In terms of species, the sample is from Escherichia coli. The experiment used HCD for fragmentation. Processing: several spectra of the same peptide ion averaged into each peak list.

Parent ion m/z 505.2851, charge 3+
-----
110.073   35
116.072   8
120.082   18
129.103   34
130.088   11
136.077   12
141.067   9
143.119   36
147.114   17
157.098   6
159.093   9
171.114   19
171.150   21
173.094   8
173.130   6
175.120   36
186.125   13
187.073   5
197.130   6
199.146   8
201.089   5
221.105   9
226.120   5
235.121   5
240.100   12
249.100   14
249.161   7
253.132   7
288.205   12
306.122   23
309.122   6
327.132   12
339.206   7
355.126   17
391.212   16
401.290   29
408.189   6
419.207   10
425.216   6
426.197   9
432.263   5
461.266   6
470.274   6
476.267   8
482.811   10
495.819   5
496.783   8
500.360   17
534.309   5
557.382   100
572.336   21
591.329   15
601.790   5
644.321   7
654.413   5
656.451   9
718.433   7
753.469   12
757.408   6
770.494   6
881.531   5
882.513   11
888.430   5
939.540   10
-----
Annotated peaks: y1 (147.11) | y5 (534.31) | y7 (718.43) | y12++ (572.34) | b2 (171.11) | y1-H2O (129.10) | y1-NH3 (130.09) | a2 (143.12)
Potential peptides:
  AVAEPSGALALAGMKK 90%
Chemical formula: C66H116N18O20S
Calculated monoisotopic mass: 1512.8334 Da
Matched intensity: 18%
Bond coverage: 5 of 15
Protein match: L-threonine dehydratase biosynthetic IlvA (ilvA, P04968)
Taxon: Escherichia coli